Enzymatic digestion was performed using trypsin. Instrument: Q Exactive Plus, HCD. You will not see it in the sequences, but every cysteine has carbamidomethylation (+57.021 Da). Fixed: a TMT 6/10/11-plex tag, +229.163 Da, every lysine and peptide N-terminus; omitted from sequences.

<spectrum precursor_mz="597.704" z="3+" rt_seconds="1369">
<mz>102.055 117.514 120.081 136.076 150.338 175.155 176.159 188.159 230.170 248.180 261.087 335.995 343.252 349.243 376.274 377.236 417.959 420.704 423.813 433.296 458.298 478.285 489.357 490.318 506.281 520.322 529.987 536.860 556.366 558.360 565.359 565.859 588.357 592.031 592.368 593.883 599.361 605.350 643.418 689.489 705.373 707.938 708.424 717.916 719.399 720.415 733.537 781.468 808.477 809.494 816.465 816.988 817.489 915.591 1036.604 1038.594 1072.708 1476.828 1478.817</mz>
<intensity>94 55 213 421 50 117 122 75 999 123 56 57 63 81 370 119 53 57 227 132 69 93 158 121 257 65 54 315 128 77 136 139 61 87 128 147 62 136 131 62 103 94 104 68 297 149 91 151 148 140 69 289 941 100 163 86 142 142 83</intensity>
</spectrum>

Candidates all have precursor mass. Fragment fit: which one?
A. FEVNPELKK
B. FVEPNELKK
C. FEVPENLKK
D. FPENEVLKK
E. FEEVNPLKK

Answer: A
Matching b and y ions: 13 for A, 8 for B, 10 for C, 6 for D and 8 for E.

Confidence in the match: secure, 99%
Peak assignments: [(376.27, "y1"), (733.54, "y2"), (423.81, "y3²⁺"), (1072.71, "y5"), (536.86, "y5²⁺"), (593.88, "y6²⁺"), (643.42, "y7²⁺"), (707.94, "y8²⁺"), (377.24, "b1"), (506.28, "b2"), (605.35, "b3"), (719.40, "b4"), (708.42, "b8²⁺"), (349.24, "a1"), (478.29, "a2"), (592.03, "precursor-NH3³⁺"), (102.06, "imm. E"), (120.08, "imm. F"), (230.17, "cleaved tag"), (592.37, "precursor-NH3³⁺ isotope")]